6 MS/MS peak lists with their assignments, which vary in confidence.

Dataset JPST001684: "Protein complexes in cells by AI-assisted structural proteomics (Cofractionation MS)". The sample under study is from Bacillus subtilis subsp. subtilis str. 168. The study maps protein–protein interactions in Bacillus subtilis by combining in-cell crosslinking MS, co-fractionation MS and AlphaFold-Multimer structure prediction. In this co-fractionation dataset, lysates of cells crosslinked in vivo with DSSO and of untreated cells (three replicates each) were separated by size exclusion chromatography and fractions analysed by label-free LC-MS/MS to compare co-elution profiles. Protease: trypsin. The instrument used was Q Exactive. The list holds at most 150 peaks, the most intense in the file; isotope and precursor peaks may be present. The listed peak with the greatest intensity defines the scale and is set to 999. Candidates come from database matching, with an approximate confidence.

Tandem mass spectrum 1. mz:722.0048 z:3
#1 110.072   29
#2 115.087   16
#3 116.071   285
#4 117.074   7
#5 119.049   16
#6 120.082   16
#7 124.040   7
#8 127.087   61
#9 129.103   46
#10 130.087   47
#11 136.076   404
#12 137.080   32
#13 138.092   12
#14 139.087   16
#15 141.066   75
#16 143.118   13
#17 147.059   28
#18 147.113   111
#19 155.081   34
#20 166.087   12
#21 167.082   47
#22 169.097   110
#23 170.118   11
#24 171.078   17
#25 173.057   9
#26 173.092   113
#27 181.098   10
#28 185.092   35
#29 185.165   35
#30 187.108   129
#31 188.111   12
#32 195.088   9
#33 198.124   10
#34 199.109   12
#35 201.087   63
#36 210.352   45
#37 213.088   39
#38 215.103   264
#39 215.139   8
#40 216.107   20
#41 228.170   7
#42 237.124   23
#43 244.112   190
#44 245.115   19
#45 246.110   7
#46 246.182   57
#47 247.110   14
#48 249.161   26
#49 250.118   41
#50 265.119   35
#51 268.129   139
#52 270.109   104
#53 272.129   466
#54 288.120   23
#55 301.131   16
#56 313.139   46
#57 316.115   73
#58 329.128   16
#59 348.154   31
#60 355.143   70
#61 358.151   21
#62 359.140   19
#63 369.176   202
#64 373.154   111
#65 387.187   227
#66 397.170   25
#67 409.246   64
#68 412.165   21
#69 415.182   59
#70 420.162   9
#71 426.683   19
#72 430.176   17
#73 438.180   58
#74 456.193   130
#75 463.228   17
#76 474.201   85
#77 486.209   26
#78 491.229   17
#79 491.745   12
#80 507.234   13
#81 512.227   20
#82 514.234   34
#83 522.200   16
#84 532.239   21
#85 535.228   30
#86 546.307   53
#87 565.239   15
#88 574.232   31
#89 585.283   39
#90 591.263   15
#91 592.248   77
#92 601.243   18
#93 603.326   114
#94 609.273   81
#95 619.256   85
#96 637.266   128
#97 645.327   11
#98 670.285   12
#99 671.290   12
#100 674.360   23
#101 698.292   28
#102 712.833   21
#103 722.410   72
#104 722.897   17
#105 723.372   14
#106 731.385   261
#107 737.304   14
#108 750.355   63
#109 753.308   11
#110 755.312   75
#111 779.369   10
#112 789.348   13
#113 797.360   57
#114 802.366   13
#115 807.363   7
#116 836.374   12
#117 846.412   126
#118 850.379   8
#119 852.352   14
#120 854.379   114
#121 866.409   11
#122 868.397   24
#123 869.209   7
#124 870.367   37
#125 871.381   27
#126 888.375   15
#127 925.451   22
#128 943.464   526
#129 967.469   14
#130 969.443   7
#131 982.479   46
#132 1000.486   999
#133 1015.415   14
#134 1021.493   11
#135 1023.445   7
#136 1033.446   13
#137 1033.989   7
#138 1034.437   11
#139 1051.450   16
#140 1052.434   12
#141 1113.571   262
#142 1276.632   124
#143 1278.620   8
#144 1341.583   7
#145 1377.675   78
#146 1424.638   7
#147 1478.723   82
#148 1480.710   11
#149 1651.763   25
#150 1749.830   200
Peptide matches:
* VDGE[+14.0157]PC[+71.0371]TTYIGPDGAGHYVK [0.40]
Precursor neutral mass: 2162.993 Da
Assignments: [(110.072, "immonium H"), (127.087, "int(GP-CO)"), (129.103, "y(1)-H2O"), (130.087, "y(1)-NH3"), (136.076, "immonium Y"), (137.080, "immonium Y 13C"), (147.113, "y(1)"), (155.081, "int(GP)"), (173.057, "int(DG)"), (173.092, "int(GE[+14.0157]-CO)"), (185.092, "int(PD-CO)"), (187.108, "a(2)"), (188.111, "a(2) 13C"), (195.088, "int(GH)"), (201.087, "int(GE[+14.0157])"), (213.088, "int(PD)"), (215.103, "b(2)"), (216.107, "b(2) 13C"), (228.170, "y(2)-H2O"), (237.124, "int(TY-CO)"), (246.182, "y(2)"), (247.110, "int(TY-H2O)"), (265.119, "int(TY)"), (270.109, "int(GPD)"), (301.131, "int(HY)"), (316.115, "int(DGE[+14.0157])"), (355.143, "int(PC[+71.0371]T-H2O)"), (358.151, "int(GHY)"), (373.154, "int(PC[+71.0371]T)"), (387.187, "a(4)"), (397.170, "b(4)-H2O"), (409.246, "y(3)"), (415.182, "b(4)"), (463.228, "y(9)-H2O^2+"), (474.201, "int(PC[+71.0371]TT)"), (491.745, "y(10)-H2O^2+"), (535.228, "int(PDGAGH)"), (546.307, "y(4)"), (603.326, "y(5)"), (637.266, "int(PC[+71.0371]TTY)"), (674.360, "y(6)"), (731.385, "y(7)"), (750.355, "int(PC[+71.0371]TTYI)"), (846.412, "y(8)"), (866.409, "y(16)-H2O^2+"), (870.367, "b(8)-H2O"), (888.375, "b(8)"), (925.451, "y(9)-H2O"), (943.464, "y(9)"), (982.479, "y(10)-H2O"), (1000.486, "y(10)"), (1023.445, "a(9)"), (1051.450, "b(9)"), (1113.571, "y(11)"), (1276.632, "y(12)"), (1377.675, "y(13)"), (1478.723, "y(14)"), (1749.830, "y(16)")]

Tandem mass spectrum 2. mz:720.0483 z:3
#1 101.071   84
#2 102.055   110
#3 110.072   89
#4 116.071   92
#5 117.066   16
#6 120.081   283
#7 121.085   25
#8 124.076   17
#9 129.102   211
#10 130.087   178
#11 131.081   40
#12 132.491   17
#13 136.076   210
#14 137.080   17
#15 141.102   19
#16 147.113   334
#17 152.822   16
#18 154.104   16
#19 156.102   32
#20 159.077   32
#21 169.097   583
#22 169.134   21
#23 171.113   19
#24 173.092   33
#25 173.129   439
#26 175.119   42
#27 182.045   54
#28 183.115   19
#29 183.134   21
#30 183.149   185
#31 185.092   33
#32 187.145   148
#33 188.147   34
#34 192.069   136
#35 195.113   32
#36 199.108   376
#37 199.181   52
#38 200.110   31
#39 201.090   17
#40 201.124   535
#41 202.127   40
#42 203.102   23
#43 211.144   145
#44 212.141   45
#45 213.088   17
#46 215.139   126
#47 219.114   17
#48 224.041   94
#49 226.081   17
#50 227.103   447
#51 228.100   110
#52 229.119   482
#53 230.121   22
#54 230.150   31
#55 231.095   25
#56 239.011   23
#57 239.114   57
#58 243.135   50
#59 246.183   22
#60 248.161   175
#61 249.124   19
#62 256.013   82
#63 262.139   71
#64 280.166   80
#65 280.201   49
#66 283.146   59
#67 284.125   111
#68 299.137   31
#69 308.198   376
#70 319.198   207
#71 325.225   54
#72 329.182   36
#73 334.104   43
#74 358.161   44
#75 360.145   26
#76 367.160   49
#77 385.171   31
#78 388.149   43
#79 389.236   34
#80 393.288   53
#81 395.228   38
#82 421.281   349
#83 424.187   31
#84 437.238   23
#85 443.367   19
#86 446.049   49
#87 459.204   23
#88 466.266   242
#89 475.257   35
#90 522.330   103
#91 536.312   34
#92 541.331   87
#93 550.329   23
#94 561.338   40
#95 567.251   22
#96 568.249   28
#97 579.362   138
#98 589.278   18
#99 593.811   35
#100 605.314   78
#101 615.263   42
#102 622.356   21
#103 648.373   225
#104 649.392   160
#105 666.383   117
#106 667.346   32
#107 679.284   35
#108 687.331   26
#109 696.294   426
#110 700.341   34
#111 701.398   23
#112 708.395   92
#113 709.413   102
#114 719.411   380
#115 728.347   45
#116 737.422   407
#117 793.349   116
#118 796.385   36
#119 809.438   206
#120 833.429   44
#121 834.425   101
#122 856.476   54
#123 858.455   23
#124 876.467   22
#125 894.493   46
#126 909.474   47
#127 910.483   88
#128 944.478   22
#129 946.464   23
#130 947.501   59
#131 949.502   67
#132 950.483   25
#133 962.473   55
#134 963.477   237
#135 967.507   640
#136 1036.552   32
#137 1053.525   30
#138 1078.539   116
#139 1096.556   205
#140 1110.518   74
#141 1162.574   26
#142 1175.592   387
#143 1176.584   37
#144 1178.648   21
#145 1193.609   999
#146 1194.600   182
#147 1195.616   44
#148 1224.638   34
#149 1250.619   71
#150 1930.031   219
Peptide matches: no reliable match
Precursor neutral mass: 2157.123 Da

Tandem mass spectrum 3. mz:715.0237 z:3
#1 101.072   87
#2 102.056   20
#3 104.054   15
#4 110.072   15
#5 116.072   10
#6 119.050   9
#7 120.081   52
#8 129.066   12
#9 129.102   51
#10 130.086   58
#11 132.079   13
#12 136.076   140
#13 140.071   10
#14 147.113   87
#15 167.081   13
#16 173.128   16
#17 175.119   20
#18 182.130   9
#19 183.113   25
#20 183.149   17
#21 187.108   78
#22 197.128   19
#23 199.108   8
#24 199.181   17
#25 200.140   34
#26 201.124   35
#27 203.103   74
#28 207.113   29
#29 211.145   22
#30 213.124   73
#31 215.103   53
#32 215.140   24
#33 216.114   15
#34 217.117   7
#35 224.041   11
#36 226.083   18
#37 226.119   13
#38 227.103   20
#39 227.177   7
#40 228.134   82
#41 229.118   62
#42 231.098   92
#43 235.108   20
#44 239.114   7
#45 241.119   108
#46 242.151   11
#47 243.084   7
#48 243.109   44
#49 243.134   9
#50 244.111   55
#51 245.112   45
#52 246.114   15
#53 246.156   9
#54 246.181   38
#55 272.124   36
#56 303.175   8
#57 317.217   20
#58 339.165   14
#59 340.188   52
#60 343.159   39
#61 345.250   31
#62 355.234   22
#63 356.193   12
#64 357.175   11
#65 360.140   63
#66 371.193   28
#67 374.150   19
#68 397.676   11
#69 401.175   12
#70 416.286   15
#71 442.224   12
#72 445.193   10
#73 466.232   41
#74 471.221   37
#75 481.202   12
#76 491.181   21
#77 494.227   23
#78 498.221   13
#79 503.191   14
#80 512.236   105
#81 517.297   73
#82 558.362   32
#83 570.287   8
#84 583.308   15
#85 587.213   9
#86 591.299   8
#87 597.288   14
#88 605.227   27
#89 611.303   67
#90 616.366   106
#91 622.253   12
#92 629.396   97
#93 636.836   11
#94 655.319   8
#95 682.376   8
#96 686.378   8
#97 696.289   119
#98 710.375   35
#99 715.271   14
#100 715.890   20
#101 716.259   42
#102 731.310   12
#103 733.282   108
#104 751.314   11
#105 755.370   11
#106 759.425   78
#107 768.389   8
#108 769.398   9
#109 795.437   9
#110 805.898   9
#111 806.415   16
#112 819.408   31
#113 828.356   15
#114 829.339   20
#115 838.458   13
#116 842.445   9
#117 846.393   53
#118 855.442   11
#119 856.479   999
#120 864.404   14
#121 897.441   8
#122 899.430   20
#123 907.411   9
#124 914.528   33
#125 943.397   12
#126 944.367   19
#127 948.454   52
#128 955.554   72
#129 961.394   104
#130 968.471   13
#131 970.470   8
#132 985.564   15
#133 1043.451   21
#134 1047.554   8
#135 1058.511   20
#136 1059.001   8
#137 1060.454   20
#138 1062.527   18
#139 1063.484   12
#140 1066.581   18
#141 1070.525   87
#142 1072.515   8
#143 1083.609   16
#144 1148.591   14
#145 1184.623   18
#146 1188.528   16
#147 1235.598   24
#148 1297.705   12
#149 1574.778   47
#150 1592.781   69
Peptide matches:
* TEEMNQIDVQVPE[Methyl]VGDVVK [0.90]
Explained intensity: 62%; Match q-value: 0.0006; Precursor neutral mass: 2142.049 Da; Order not shown by the fragments: T1-E2, G15-D16
Assignments: [(101.072, "immonium Q"), (102.056, "immonium E"), (104.054, "immonium M"), (129.102, "y(1)-H2O"), (130.086, "y(1)-NH3"), (147.113, "y(1)"), (173.128, "y(3)^2+"), (187.108, "int(DV-CO)"), (197.128, "int(VP)"), (200.140, "int(VQ-CO)"), (201.124, "int(ID-CO)"), (203.103, "a(2)"), (213.124, "int(PE[Methyl]-CO)"), (215.103, "int(DV)"), (215.140, "int(E[Methyl]V-CO)"), (228.134, "int(VQ)"), (229.118, "int(ID)"), (231.098, "b(2)"), (241.119, "int(PE[Methyl])"), (242.151, "int(QI)"), (243.109, "int(NQ)"), (243.134, "int(E[Methyl]V)"), (246.181, "y(2)"), (272.124, "int(VGD)"), (340.188, "int(VPE[Methyl])"), (343.159, "int(DVQ)"), (345.250, "y(3)"), (356.193, "int(NQI)"), (357.175, "int(QID)"), (360.140, "b(3)"), (371.193, "int(VGDV)"), (374.150, "int(MNQ)"), (471.221, "int(NQID)"), (491.181, "b(4)"), (503.191, "int(EMNQ)"), (512.236, "int(PE[Methyl]VGD)"), (517.297, "y(5)"), (587.213, "b(5)-H2O"), (605.227, "b(5)"), (611.303, "int(PE[Methyl]VGDV)"), (616.366, "y(6)"), (733.282, "b(6)"), (759.425, "y(7)"), (828.356, "b(7)-H2O"), (829.339, "b(7)-NH3"), (856.479, "y(8)"), (944.367, "b(8)-NH3"), (955.554, "y(9)"), (961.394, "b(8)"), (1060.454, "b(9)"), (1066.581, "y(10)-NH3"), (1083.609, "y(10)"), (1188.528, "b(10)"), (1297.705, "y(12)")]

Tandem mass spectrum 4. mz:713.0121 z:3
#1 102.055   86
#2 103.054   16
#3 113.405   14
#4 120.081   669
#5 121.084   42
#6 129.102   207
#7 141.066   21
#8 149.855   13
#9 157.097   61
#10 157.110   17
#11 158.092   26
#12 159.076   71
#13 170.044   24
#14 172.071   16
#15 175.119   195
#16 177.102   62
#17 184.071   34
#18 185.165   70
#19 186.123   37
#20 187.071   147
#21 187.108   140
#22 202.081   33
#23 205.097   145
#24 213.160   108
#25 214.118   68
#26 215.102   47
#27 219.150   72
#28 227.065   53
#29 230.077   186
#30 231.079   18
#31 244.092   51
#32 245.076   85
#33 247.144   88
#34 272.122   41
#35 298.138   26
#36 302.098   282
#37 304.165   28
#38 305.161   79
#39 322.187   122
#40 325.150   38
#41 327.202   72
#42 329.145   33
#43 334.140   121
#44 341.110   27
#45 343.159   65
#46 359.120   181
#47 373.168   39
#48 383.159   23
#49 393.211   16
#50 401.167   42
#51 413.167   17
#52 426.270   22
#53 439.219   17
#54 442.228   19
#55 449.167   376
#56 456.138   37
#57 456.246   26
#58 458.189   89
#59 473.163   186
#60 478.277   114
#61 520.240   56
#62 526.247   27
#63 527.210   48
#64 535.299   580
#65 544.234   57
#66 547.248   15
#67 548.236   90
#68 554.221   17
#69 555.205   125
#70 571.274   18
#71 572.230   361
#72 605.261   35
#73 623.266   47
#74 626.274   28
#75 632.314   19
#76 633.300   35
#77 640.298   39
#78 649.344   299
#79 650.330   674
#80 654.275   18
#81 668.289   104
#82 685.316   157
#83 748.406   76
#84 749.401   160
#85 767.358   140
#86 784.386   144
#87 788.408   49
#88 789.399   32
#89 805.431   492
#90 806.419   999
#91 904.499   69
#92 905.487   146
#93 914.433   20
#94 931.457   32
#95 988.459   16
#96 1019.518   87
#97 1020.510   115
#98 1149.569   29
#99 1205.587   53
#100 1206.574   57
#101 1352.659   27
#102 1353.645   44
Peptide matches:
* NDENVLVFGEDVGVN[Deamidated]GGVFR [0.99]
Explained intensity: 82%; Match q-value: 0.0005; Precursor neutral mass: 2136.014 Da; Order not shown by the fragments: N1-D2, G17-V18
Assignments: [(102.055, "immonium E"), (120.081, "immonium F"), (121.084, "immonium F 13C"), (129.102, "int(VG-CO)"), (157.097, "int(VG)"), (157.110, "y(1)-H2O"), (158.092, "y(1)-NH3"), (159.076, "int(GE-CO)"), (175.119, "y(1)"), (177.102, "int(FG-CO)"), (185.165, "int(VL-CO)"), (186.123, "int(NV-CO)"), (187.071, "int(GE)"), (187.108, "int(DV-CO)"), (202.081, "a(2)"), (205.097, "int(FG)"), (213.160, "int(VL)"), (214.118, "int(NV)"), (215.102, "int(DV)"), (219.150, "int(VF-CO)"), (227.065, "int(DE-H2O)"), (230.077, "b(2)"), (231.079, "b(2) 13C"), (244.092, "int(EN)"), (245.076, "int(DE)"), (247.144, "int(VF)"), (272.122, "int(DVG)"), (302.098, "int(GED)"), (304.165, "int(VFG)"), (305.161, "y(2)-NH3"), (322.187, "y(2)"), (325.150, "int(ENV-H2O)"), (327.202, "int(NVL)"), (329.145, "int(GVN[Deamidated]G)"), (334.140, "int(FGE)"), (341.110, "b(3)-H2O"), (343.159, "int(ENV)"), (359.120, "b(3)"), (401.167, "int(GEDV)"), (426.270, "int(NVLV)"), (449.167, "int(FGED)"), (456.138, "b(4)-NH3"), (456.246, "int(ENVL)"), (458.189, "int(DENV)"), (473.163, "b(4)"), (478.277, "y(4)"), (535.299, "y(5)"), (544.234, "a(5)"), (554.221, "b(5)-H2O"), (555.205, "b(5)-NH3"), (572.230, "b(5)"), (633.300, "y(6)-NH3"), (650.330, "y(6)"), (668.289, "b(6)-NH3"), (685.316, "b(6)"), (749.401, "y(7)"), (767.358, "b(7)-NH3"), (784.386, "b(7)"), (789.399, "y(8)-NH3"), (806.419, "y(8)"), (905.487, "y(9)"), (914.433, "b(8)-NH3"), (931.457, "b(8)"), (1020.510, "y(10)"), (1149.569, "y(11)"), (1206.574, "y(12)"), (1353.645, "y(13)")]

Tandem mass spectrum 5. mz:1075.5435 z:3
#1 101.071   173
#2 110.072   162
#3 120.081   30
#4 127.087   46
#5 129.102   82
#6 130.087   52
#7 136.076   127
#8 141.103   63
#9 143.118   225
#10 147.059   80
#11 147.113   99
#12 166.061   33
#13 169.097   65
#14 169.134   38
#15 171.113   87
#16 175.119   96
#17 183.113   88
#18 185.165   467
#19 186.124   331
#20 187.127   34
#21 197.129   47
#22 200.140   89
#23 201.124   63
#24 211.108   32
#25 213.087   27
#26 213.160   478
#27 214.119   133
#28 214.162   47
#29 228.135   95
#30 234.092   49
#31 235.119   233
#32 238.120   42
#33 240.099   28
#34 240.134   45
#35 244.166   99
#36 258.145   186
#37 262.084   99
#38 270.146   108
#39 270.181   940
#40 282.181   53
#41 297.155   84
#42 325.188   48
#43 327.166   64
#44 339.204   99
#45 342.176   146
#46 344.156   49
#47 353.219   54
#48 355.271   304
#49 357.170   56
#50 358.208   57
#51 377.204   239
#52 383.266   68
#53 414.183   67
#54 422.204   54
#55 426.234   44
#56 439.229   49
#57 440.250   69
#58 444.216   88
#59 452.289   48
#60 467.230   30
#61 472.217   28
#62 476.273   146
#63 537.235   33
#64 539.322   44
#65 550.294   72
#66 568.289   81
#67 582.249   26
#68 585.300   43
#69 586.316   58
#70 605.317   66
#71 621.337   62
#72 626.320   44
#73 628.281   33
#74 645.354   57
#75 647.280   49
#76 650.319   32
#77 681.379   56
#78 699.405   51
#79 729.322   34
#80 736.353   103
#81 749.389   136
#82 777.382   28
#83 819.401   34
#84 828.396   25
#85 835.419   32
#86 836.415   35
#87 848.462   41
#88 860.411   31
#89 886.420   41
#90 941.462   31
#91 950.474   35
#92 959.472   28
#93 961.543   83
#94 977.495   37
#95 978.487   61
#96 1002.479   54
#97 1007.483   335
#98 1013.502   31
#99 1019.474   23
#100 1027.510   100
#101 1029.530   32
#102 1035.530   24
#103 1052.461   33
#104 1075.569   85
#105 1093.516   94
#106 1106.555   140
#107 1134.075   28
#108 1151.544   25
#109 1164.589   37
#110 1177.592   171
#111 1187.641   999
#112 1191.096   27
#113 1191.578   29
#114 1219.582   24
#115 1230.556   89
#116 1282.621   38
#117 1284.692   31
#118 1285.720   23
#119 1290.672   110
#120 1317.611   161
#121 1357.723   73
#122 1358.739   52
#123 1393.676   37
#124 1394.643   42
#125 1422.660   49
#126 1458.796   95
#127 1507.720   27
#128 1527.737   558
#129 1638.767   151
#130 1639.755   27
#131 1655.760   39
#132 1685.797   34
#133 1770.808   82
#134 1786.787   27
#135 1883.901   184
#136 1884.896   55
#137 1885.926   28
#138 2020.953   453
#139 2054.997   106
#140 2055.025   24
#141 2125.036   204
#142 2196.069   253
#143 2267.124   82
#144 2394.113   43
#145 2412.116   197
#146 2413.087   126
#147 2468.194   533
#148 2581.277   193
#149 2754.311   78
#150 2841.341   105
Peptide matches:
* VLGISC[+71.0371]ISNAAAGILDQPLSHDE[+14.0157]VMEVTEK [0.35]
Precursor neutral mass: 3223.609 Da
Assignments: [(101.071, "immonium Q"), (110.072, "immonium H"), (129.102, "y(1)-H2O"), (130.087, "y(1)-NH3"), (143.118, "int(LG-CO)"), (147.113, "y(1)"), (171.113, "int(LG)"), (183.113, "int(IS-H2O)"), (185.165, "a(2)"), (201.124, "int(IS)"), (213.160, "b(2)"), (214.119, "int(AAA)"), (214.162, "b(2) 13C"), (234.092, "int(SC[+71.0371]-CO)"), (258.145, "y(2)-H2O"), (262.084, "int(SC[+71.0371])"), (270.181, "b(3)"), (339.204, "int(QPL)"), (344.156, "int(SNAA)"), (355.271, "a(4)"), (377.204, "y(3)"), (383.266, "b(4)"), (426.234, "int(QPLS)"), (452.289, "b(5)-H2O"), (476.273, "y(4)"), (605.317, "y(5)"), (736.353, "y(6)"), (819.401, "y(14)-H2O^2+"), (828.396, "y(14)^2+"), (835.419, "y(7)"), (941.462, "b(9)-NH3"), (978.487, "y(8)"), (1027.510, "y(18)^2+"), (1029.530, "b(10)"), (1093.516, "y(9)"), (1134.075, "y(21)^2+"), (1191.096, "y(22)^2+"), (1230.556, "y(10)"), (1282.621, "y(24)-NH3^2+"), (1317.611, "y(11)"), (1527.737, "y(13)"), (1638.767, "y(14)-NH3"), (1770.808, "y(15)"), (1883.901, "y(16)"), (1884.896, "y(16) 13C"), (2125.036, "y(19)"), (2196.069, "y(20)"), (2267.124, "y(21)"), (2468.194, "y(23)"), (2581.277, "y(24)")]

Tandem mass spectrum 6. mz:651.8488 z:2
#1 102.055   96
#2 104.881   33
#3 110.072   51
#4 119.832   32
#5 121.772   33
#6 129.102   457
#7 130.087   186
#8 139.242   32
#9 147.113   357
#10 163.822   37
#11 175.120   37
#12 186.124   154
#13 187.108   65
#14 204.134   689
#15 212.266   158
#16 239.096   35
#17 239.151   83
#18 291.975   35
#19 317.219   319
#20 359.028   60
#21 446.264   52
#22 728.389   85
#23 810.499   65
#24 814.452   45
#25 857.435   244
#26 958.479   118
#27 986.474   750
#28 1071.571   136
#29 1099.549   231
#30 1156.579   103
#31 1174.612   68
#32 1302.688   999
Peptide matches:
* VRDLTE[Methyl]EELGK [0.55]
* VRD[Methyl]LTEEELGK [0.25]
These differ only in where the modification sits.
Precursor neutral mass: 1301.683 Da
Assignments (first sequence): [(102.055, "immonium E"), (129.102, "y(1)-H2O"), (130.087, "y(1)-NH3"), (147.113, "y(1)"), (186.124, "y(2)-H2O"), (187.108, "y(2)-NH3"), (204.134, "y(2)"), (239.151, "b(2)-NH3"), (317.219, "y(3)"), (446.264, "y(4)"), (728.389, "b(6)"), (857.435, "b(7)"), (958.479, "a(8)"), (986.474, "b(8)"), (1071.571, "a(9)"), (1099.549, "b(9)"), (1156.579, "b(10)"), (1302.688, "prec")]